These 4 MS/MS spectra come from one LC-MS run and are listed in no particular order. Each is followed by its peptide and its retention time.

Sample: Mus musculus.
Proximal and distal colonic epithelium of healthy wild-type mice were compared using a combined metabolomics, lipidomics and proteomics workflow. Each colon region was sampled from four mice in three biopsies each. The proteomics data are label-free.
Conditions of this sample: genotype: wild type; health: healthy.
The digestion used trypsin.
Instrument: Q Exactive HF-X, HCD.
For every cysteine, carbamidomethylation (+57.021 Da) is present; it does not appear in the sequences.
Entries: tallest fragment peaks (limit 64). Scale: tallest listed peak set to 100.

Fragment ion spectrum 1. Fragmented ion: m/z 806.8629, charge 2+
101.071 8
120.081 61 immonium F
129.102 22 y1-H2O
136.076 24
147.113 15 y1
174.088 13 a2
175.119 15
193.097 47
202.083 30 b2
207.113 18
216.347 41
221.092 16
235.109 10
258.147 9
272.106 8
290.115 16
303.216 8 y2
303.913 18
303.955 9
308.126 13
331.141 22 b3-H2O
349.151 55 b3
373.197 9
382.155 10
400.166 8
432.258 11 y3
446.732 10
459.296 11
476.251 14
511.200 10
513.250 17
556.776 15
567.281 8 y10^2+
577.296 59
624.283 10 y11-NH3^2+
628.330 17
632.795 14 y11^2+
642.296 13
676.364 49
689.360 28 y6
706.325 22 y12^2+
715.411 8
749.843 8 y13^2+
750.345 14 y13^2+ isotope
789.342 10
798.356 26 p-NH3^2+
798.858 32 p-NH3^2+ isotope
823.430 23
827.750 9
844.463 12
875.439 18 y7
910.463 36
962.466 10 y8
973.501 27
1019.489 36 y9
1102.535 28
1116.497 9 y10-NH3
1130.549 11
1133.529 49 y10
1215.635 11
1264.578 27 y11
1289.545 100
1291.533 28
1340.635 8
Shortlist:
#1 NSFMNGSWGAEERK | 99%
tR = 58.2 min

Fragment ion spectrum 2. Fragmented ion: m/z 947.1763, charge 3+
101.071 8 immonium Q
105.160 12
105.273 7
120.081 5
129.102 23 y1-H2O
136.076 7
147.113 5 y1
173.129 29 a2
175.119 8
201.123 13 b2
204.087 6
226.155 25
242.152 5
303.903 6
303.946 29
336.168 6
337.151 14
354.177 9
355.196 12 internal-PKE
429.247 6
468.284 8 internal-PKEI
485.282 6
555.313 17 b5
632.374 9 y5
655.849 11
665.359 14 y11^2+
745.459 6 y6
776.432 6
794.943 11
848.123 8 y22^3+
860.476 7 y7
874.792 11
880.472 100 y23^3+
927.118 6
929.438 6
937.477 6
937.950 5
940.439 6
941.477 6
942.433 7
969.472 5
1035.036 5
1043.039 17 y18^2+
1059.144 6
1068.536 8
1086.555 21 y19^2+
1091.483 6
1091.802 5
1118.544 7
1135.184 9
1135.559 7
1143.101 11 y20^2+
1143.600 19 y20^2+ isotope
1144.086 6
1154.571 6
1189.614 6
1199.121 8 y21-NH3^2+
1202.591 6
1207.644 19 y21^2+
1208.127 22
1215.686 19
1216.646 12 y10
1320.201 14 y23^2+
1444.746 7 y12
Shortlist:
#1 TVPKEISPDTTLLDLQNNDISELRK | 99%
tR = 88.6 min

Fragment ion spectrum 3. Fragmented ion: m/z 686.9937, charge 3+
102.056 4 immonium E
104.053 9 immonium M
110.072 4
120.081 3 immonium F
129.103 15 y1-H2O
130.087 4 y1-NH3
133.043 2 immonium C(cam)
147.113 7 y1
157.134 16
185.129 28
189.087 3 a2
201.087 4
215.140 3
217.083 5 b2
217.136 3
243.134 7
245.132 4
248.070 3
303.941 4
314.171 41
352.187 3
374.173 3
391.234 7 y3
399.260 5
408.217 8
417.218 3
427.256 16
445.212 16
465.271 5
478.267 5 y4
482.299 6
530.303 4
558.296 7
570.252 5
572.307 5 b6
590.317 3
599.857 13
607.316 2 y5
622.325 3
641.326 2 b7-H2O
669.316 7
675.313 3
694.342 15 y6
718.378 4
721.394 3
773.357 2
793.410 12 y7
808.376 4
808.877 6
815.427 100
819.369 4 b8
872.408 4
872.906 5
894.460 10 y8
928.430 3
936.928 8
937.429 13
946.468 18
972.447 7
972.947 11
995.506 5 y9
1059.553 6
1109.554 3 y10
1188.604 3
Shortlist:
#1 TDGKGISCMNTTVSESPFK | 90%
Likely interfering peptide: IAELMPGASGAEVK [z=2] - b2 185.129, b3 314.171, b4 427.256, b5 558.296, y6 590.317, y8 718.378, y9 815.427, y10 946.468, y11 1059.553, y12 1188.604
tR = 65.5 min

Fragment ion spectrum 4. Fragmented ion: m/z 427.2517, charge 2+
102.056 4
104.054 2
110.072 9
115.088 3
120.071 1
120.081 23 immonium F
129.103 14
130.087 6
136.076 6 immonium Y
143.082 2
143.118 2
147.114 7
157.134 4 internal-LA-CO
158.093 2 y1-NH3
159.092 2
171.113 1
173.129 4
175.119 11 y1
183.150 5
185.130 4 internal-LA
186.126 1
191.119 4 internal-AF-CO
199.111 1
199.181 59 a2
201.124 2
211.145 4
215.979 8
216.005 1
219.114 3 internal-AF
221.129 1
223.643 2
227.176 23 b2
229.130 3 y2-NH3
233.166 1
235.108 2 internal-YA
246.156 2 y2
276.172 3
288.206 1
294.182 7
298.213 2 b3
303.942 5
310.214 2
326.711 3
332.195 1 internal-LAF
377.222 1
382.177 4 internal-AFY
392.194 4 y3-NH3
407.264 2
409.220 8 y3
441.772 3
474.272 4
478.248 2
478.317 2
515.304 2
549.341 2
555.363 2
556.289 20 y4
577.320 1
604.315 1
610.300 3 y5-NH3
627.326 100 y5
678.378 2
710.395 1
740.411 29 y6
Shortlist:
#1 ILAFYAR | 99%
Likely interfering peptide: FKTPEEAALFK [z=3] - y1 147.114, b2 276.172, y2 294.182, b3 377.222, y3 407.264, b4 474.272, y5 549.341
tR = 68.4 min